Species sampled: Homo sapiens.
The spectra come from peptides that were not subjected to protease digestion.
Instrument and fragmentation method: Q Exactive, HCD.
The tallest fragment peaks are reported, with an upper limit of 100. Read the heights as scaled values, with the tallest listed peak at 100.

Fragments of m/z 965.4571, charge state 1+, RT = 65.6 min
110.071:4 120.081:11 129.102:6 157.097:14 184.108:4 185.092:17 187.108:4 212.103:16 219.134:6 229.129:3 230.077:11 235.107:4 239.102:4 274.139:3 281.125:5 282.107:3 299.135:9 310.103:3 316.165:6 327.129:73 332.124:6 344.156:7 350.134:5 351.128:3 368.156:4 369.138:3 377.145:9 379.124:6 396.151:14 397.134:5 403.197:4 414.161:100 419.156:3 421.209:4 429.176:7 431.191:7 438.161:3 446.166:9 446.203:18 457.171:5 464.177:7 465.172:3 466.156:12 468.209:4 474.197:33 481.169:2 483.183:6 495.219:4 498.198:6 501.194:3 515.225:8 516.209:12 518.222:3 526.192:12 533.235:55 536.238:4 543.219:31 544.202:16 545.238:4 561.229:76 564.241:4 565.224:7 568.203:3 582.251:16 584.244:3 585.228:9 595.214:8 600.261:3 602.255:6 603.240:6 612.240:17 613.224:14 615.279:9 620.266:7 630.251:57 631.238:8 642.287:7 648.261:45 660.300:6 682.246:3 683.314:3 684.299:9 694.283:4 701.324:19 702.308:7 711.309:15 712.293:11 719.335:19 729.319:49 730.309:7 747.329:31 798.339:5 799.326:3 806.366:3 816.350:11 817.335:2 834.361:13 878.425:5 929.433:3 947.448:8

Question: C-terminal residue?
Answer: L/I (leucine or isoleucine).

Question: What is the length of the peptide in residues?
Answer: It has 9 residues.

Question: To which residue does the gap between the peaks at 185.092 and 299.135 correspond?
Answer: The observed gap, 114.043, agrees with the residue mass of asparagine (N), 114.043.

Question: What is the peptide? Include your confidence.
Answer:
1. SPNDFSVSL (99%)

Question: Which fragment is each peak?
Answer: b4+ (414.161), b5+ (561.229), internal PND (327.129), b6-H2O+ (630.251), a5+ (533.235), b7-H2O+ (729.319), b6+ (648.261), internal PNDF (474.197), b7+ (747.329), b5-H2O+ (543.219), a7+ (719.335), b2+ (185.092), b5-NH3+ (544.202), internal PN (212.103), a2+ (157.097), b4-H2O+ (396.151), b8+ (834.361), b8-H2O+ (816.350), immonium F (120.081), internal ND (230.077), b3+ (299.135), internal NDF (377.145), p-H2O+ (947.448), b6-NH3+ (631.238), internal NDFS (464.177), b7-NH3+ (730.309), a6+ (620.266), internal DFS-H2O (332.124), internal PNDFSV (660.300), y2+ (219.134), y8+ (878.425), b4-NH3+ (397.134), internal DFS (350.134), internal SV (187.108), internal FSVS (421.209), internal FS (235.107), internal PN-CO (184.108), a8+ (806.366), internal SVS (274.139), b8-NH3+ (817.335)